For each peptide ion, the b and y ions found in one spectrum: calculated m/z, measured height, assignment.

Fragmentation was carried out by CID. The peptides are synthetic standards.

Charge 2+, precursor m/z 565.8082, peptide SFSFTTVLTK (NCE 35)
235.108|25 <b(2)>
248.160|5 <y(2)>
322.140|8 <b(3)>
331.708|1 <y(6)^2>
361.245|8 <y(3)>
405.242|1 <y(7)^2>
448.758|3 <y(8)^2>
460.313|5 <y(4)>
469.208|2 <b(4)>
522.292|2 <y(9)^2>
561.361|2 <y(5)>
662.408|19 <y(6)>
671.304|2 <b(6)>
770.372|3 <b(7)>
809.477|16 <y(7)>
883.456|4 <b(8)>
896.509|100 <y(8)>
984.504|2 <b(9)>
1043.577|1 <y(9)>

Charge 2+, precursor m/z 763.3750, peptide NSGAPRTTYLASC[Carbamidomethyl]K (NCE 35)
259.104|6 <b(3)>
307.143|22 <y(2)>
330.141|4 <b(4)>
393.199|1 <b(8)^2>
394.175|41 <y(3)>
421.707|1 <y(7)^2>
465.213|37 <y(4)>
472.231|1 <y(8)^2>
474.730|3 <b(9)^2>
531.272|7 <b(10)^2>
550.282|1 <y(9)^2>
566.791|5 <b(11)^2>
578.297|21 <y(5)>
583.295|7 <b(6)>
598.808|25 <y(10)^2>
610.307|8 <b(12)^2>
634.327|8 <y(11)^2>
662.838|32 <y(12)^2>
684.342|5 <b(7)>
690.322|3 <b(13)^2>
706.354|32 <y(13)^2>
741.360|39 <y(6)>
785.390|8 <b(8)>
842.408|6 <y(7)>
943.455|11 <y(8)>
948.453|28 <b(9)>
1061.537|73 <b(10)>
1099.556|1 <y(9)>
1132.575|100 <b(11)>
1196.609|32 <y(10)>
1219.607|55 <b(12)>
1267.646|2 <y(11)>
1324.668|5 <y(12)>
1379.637|22 <b(13)>

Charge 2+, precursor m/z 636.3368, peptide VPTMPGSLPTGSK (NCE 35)
197.128|1 <b(2)>
234.145|1 <y(2)>
291.166|1 <y(3)>
298.176|4 <b(3)>
301.679|1 <y(6)^2>
345.195|1 <y(7)^2>
392.214|1 <y(4)>
422.232|14 <y(9)^2>
429.217|14 <b(4)>
487.752|3 <y(10)^2>
489.267|7 <y(5)>
526.269|1 <b(5)>
538.276|1 <y(11)^2>
583.291|1 <b(6)>
586.803|30 <y(12)^2>
602.351|2 <y(6)>
670.323|1 <b(7)>
689.383|2 <y(7)>
746.404|4 <y(8)>
783.407|2 <b(8)>
843.457|100 <y(9)>
880.460|1 <b(9)>
974.498|8 <y(10)>
981.507|1 <b(10)>
1038.529|1 <b(11)>
1075.545|12 <y(11)>
1125.561|1 <b(12)>
1172.598|1 <y(12)>

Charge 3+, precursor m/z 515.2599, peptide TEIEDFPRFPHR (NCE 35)
175.119|1 <y(1)>
205.119|1 <y(3)^2>
231.098|13 <b(2)>
278.653|1 <y(4)^2>
312.178|1 <y(2)>
344.182|2 <b(3)>
405.230|1 <y(6)^2>
409.231|1 <y(3)>
473.224|1 <b(4)>
478.764|10 <y(7)^2>
494.740|1 <b(8)^2>
536.278|3 <y(8)^2>
556.299|1 <y(4)>
568.275|1 <b(9)^2>
588.251|2 <b(5)>
600.799|19 <y(9)^2>
616.801|1 <b(10)^2>
657.341|100 <y(10)^2>
685.330|1 <b(11)^2>
712.400|1 <y(5)>
721.862|3 <y(11)^2>
735.320|1 <b(6)>
809.453|1 <y(6)>
832.372|1 <b(7)>
956.521|1 <y(7)>
1135.542|1 <b(9)>

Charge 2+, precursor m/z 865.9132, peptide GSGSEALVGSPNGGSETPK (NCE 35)
244.166|1 <y(2)>
289.114|1 <b(4)>
345.213|3 <y(3)>
418.157|1 <b(5)>
474.256|2 <y(4)>
487.233|1 <y(10)^2>
489.194|3 <b(6)>
515.744|1 <y(11)^2>
561.288|2 <y(5)>
565.278|1 <y(12)^2>
602.278|9 <b(7)>
618.309|2 <y(6)>
657.338|3 <y(14)^2>
675.331|7 <y(7)>
701.346|29 <b(8)>
721.860|1 <y(15)^2>
758.368|9 <b(9)>
765.376|1 <y(16)^2>
789.374|1 <y(8)>
793.886|1 <y(17)^2>
837.402|2 <y(18)^2>
845.400|13 <b(10)>
886.427|35 <y(9)>
942.453|1 <b(11)>
973.458|26 <y(10)>
1030.480|100 <y(11)>
1056.496|1 <b(12)>
1113.517|2 <b(13)>
1129.548|35 <y(12)>
1170.539|2 <b(14)>
1242.632|9 <y(13)>
1257.571|2 <b(15)>
1313.670|5 <y(14)>
1386.613|2 <b(16)>
1487.661|7 <b(17)>
1529.744|1 <y(16)>
1584.714|1 <b(18)>

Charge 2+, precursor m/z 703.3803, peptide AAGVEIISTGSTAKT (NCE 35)
200.103|2 <b(3)>
248.160|12 <y(2)>
299.171|14 <b(4)>
319.198|4 <y(3)>
333.177|1 <y(7)^2>
420.245|12 <y(4)>
428.214|18 <b(5)>
433.235|1 <y(9)^2>
507.277|22 <y(5)>
541.298|61 <b(6)>
554.298|1 <y(11)^2>
564.299|34 <y(6)>
603.832|2 <y(12)^2>
632.343|1 <y(13)^2>
643.851|24 <b(14)^2>
654.382|100 <b(7)>
665.346|36 <y(7)>
741.414|18 <b(8)>
752.378|96 <y(8)>
842.462|13 <b(9)>
865.463|83 <y(9)>
899.483|11 <b(10)>
978.547|42 <y(10)>
986.515|13 <b(11)>
1087.563|6 <b(12)>
1107.589|63 <y(11)>
1158.600|51 <b(13)>
1206.658|1 <y(12)>
1263.679|5 <y(13)>
1286.695|2 <b(14)>

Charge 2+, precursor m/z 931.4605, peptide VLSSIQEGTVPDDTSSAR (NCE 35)
387.224|1 <b(4)>
500.308|1 <b(5)>
521.268|1 <y(5)>
524.749|1 <y(10)^2>
553.260|1 <y(11)^2>
628.366|1 <b(6)>
636.295|3 <y(6)>
681.810|1 <y(13)^2>
738.352|2 <y(14)^2>
757.409|6 <b(7)>
814.430|1 <b(8)>
848.374|100 <y(8)>
947.443|8 <y(9)>
1014.547|24 <b(10)>
1048.491|5 <y(10)>
1105.512|15 <y(11)>
1226.626|3 <b(12)>
1234.555|5 <y(12)>
1362.613|6 <y(13)>
1529.733|1 <b(15)>

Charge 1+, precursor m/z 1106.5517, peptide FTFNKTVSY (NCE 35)
396.192|1 <b(3)>
469.229|1 <y(4)>
510.235|9 <b(4)>
597.324|7 <y(5)>
638.330|27 <b(5)>
711.367|7 <y(6)>
739.377|32 <b(6)>
838.446|100 <b(7)>
858.436|6 <y(7)>
925.478|45 <b(8)>
959.483|1 <y(8)>